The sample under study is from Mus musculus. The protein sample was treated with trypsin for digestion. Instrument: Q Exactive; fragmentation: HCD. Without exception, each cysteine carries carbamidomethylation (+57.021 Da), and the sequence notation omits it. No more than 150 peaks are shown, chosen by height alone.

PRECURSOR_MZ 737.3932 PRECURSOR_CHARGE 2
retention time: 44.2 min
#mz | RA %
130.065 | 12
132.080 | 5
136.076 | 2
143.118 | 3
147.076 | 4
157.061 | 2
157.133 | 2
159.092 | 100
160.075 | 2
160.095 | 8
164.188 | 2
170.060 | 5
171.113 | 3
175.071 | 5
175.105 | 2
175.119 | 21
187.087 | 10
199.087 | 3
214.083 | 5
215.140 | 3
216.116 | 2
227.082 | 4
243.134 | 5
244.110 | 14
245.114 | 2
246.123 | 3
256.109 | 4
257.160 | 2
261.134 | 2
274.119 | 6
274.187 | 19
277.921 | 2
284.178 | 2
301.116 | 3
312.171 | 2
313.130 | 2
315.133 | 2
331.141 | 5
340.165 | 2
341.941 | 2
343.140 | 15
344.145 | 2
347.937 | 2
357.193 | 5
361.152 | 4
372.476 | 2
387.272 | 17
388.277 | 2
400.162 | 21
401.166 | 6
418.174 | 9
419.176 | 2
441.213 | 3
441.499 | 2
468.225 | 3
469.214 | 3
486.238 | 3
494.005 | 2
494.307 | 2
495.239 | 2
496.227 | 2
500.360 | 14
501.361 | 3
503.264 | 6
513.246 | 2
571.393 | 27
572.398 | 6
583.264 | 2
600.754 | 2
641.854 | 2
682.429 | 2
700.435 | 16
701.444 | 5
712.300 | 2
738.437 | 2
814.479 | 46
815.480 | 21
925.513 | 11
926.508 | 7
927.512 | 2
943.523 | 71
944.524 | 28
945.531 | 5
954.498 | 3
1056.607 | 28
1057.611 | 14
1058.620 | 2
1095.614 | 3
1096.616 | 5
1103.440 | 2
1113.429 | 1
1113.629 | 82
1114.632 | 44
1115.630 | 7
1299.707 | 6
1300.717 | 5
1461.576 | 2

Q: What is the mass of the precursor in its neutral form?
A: 1472.772 Da, obtained as 2 × (m/z − 1.00728).

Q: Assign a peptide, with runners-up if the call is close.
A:
1. SSWGLENEALIVR | very high

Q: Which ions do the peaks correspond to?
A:
| m/z | ion |
|---|---|
| 143.118 | int GL-CO |
| 147.076 | a2+ |
| 157.061 | b2-H2O+ |
| 159.092 | imm. W |
| 160.095 | imm. W isotope |
| 171.113 | int GL |
| 175.071 | b2+ |
| 175.119 | y1+ |
| 215.140 | int LE-CO |
| 243.134 | int LE |
| 244.110 | int WG |
| 245.114 | int WG isotope |
| 246.123 | int SW-CO |
| 256.109 | int SW-H2O |
| 257.160 | y2-NH3+ |
| 274.119 | int SW |
| 274.187 | y2+ |
| 313.130 | int SWG-H2O |
| 315.133 | int NEA |
| 331.141 | int SWG |
| 343.140 | b3-H2O+ |
| 344.145 | b3-H2O+ isotope |
| 357.193 | int WGL |
| 361.152 | b3+ |
| 387.272 | y3+ |
| 388.277 | y3+ isotope |
| 400.162 | b4-H2O+ |
| 401.166 | b4-H2O+ isotope |
| 418.174 | b4+ |
| 419.176 | b4+ isotope |
| 486.238 | int WGLE |
| 500.360 | y4+ |
| 501.361 | y4+ isotope |
| 513.246 | b5-H2O+ |
| 571.393 | y5+ |
| 572.398 | y5+ isotope |
| 682.429 | y6-H2O+ |
| 700.435 | y6+ |
| 701.444 | y6+ isotope |
| 814.479 | y7+ |
| 815.480 | y7+ isotope |
| 925.513 | y8-H2O+ |
| 926.508 | y8-H2O+ isotope |
| 927.512 | y8-H2O+ 2nd isotope |
| 943.523 | y8+ |
| 944.524 | y8+ isotope |
| 945.531 | y8+ 2nd isotope |
| 1056.607 | y9+ |
| 1057.611 | y9+ isotope |
| 1058.620 | y9+ 2nd isotope |
| 1095.614 | y10-H2O+ |
| 1113.629 | y10+ |
| 1114.632 | y10+ isotope |
| 1115.630 | y10+ 2nd isotope |
| 1299.707 | y11+ |
| 1300.717 | y11+ isotope |

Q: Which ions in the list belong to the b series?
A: b2, b3 and b4.

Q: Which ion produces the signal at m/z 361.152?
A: Ion: b3+. m/z: 361.152. Corresponds to the first 3 residues (SSW), charge 1+.